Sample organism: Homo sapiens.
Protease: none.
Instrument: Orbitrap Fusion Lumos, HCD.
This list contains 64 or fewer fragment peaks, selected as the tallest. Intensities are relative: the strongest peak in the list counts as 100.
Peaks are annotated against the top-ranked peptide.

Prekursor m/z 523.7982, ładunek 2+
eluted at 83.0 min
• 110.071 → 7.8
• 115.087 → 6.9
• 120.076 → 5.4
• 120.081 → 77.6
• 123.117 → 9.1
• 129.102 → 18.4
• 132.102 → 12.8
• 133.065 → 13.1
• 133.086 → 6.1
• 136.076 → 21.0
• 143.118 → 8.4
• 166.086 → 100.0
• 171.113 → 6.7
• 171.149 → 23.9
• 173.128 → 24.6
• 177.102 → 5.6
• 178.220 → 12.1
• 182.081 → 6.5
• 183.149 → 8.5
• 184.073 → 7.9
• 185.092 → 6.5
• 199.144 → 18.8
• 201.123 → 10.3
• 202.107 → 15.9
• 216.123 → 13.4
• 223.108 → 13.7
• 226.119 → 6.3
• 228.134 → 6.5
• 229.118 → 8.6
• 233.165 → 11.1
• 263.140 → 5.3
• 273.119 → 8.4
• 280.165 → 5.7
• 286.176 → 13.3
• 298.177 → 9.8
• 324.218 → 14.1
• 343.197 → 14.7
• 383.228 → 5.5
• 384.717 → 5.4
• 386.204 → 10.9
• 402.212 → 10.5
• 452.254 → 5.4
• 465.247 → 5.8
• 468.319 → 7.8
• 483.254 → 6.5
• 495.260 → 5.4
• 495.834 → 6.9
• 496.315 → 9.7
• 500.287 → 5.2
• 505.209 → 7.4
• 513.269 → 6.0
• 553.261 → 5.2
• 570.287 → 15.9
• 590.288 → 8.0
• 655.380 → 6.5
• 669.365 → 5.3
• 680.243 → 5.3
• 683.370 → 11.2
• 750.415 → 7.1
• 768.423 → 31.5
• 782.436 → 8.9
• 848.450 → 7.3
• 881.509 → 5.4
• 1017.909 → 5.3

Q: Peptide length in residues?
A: Number of residues: 10.

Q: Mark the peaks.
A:
mz,ion
166.09,y1 +F
848.45,y8
199.14,b2 +VV
286.18,b3 +S
383.23,b4 +P
496.32,b5 +I
768.42,b8 +SQG
881.51,b9 +L
750.42,b8-H2O
171.15,a2
468.32,a5
273.12,int SQG
280.17,int SPI-H2O
298.18,int SPI
386.20,int ISQG
483.25,int PISQG
120.08,imm(F)

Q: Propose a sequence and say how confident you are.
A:
- VVSPISQGLF - firm, 99%

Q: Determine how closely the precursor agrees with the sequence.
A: The deviation from the calculated m/z of 523.7977 is +1.0 ppm.

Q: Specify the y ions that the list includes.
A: y1 and y8.

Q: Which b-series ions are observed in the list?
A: b2, b3, b4, b5, b8 and b9.

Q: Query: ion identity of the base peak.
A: Peak at m/z 166.086, assigned y1: the last residue (F), charge 1+.